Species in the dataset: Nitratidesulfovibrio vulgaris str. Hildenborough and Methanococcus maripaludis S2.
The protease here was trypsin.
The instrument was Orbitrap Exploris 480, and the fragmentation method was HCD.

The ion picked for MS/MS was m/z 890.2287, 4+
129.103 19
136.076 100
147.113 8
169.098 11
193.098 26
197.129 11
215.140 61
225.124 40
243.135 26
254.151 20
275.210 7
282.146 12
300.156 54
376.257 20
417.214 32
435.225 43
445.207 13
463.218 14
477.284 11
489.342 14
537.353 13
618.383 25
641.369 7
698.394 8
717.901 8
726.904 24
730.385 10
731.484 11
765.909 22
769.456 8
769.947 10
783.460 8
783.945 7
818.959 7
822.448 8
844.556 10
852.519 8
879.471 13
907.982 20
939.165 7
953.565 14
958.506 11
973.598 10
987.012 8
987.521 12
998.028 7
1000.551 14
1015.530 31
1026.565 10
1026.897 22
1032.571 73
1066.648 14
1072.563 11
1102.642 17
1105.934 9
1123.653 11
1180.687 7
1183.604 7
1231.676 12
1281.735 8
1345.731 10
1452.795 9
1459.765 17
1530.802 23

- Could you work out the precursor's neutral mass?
  It comes to 3556.886 Da, via (m/z − 1.00728) × 4.

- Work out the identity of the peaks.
  - y1-H2O, 129.103
- immonium Y, 136.076
- y1, 147.113
- internal PA, 169.098
- a2, 215.140
- b2-H2O, 225.124
- b2, 243.135
- y2, 275.210
- b3-H2O, 282.146
- b3, 300.156
- y3, 376.257
- internal PAFT, 417.214
- a4, 435.225
- b4-H2O, 445.207
- b4, 463.218
- y4, 489.342
- internal PAIVR, 537.353
- y5, 618.383
- y12^2+, 730.385
- y13^2+, 765.909
- y14^2+, 822.448
- y7, 844.556
- y16^2+, 879.471
- y17^2+, 907.982
- y18^2+, 958.506
- y8, 973.598
- y19^2+, 987.012
- y19^2+ isotope, 987.521
- y20^2+, 1015.530
- y30^3+, 1032.571
- y9, 1102.642
- y32^3+, 1105.934
- y10, 1231.676
- y11, 1345.731
- y12, 1459.765
- y13, 1530.802

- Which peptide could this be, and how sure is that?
    ELGYPAIVRPAFTLGGTGGGIANNEEELIEITKK (99%)

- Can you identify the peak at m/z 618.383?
  You are looking at y5 at m/z 618.383, which corresponds to the last 5 residues (EITKK), charge 1+.

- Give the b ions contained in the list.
  b2, b3 and b4.

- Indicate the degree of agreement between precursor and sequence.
  The error is +2.2 ppm relative to the theoretical m/z of 890.2267.